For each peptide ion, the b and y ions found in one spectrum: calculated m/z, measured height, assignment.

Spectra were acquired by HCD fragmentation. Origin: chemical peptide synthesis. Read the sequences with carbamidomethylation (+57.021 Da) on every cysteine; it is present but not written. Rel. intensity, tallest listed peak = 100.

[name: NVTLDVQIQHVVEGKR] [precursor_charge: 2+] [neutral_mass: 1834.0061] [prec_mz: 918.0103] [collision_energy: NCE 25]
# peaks
175.119;46 = y1,
360.235;19 = y3,
543.277;13 = b5,
588.346;19 = y5,
646.875;56 = y11^2+,
811.455;100 = y14^2+,
824.474;53 = y7,
860.989;15 = y15^2+,
952.532;42 = y8,
1065.616;43 = y9,
1193.675;44 = y10,
1292.743;51 = y11,
1346.743;16 = b12,
1407.770;21 = y12,
1475.785;24 = b13,
1660.902;24 = b15

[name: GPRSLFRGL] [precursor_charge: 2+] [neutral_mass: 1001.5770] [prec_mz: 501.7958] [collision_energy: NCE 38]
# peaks
132.102;34 = y1,
155.081;16 = b2,
189.123;20 = y2,
311.183;13 = b3,
345.224;9 = y3,
398.215;7 = b4,
407.738;27 = b7^2+,
424.759;4 = y7^2+,
436.248;10 = b8^2+,
473.285;9 = y8^2+,
492.293;27 = y4,
511.299;30 = b5,
605.377;26 = y5,
658.367;38 = b6,
692.409;100 = y6,
814.468;6 = b7,
848.510;2 = y7,
871.490;4 = b8

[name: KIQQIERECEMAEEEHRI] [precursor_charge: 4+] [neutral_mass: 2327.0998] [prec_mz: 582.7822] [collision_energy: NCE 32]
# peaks
132.102;8 = y1,
213.135;18 = y3^2+,
242.186;8 = b2,
249.655;2 = b4^2+,
277.656;7 = y4^2+,
288.203;15 = y2,
342.177;11 = y5^2+,
370.245;4 = b3,
406.698;9 = y6^2+,
425.262;58 = y3,
438.887;2 = b10^3+,
442.217;13 = y7^2+,
448.769;1 = b7^2+,
498.303;4 = b4,
507.737;5 = y8^2+,
513.291;3 = b8^2+,
530.233;2 = y12^3+,
554.305;44 = y4,
573.247;3 = y13^3+,
593.306;21 = b9^2+,
610.942;2 = y14^3+,
611.388;2 = b5,
653.628;7 = y15^3+,
657.827;100 = b10^2+,
683.347;51 = y5,
696.314;13 = y16^3+,
723.347;40 = b11^2+,
733.009;3 = b17^3+,
734.009;10 = y17^3+,
758.866;32 = b12^2+,
794.846;3 = y12^2+,
812.390;35 = y6,
823.387;22 = b13^2+,
859.367;7 = y13^2+,
883.427;23 = y7,
887.909;7 = b14^2+,
915.909;12 = y14^2+,
952.430;2 = b15^2+,
979.938;12 = y15^2+,
1014.467;3 = y8,
1043.968;3 = y16^2+

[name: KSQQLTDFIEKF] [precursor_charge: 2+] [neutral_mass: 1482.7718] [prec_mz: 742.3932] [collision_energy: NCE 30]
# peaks
166.086;7 = y1,
216.134;9 = b2,
294.181;100 = y2,
343.695;2 = b6^2+,
344.193;9 = b3,
401.209;4 = b7^2+,
423.224;36 = y3,
472.251;7 = b4,
474.743;5 = b8^2+,
531.285;2 = b9^2+,
536.308;8 = y4,
585.336;20 = b5,
659.854;5 = b11^2+,
683.376;20 = y5,
686.383;12 = b6,
798.403;9 = y6,
801.410;52 = b7,
899.451;16 = y7,
948.479;62 = b8,
1012.535;11 = y8,
1061.563;57 = b9,
1140.594;10 = y9,
1190.605;65 = b10,
1268.652;4 = y10,
1355.684;17 = y11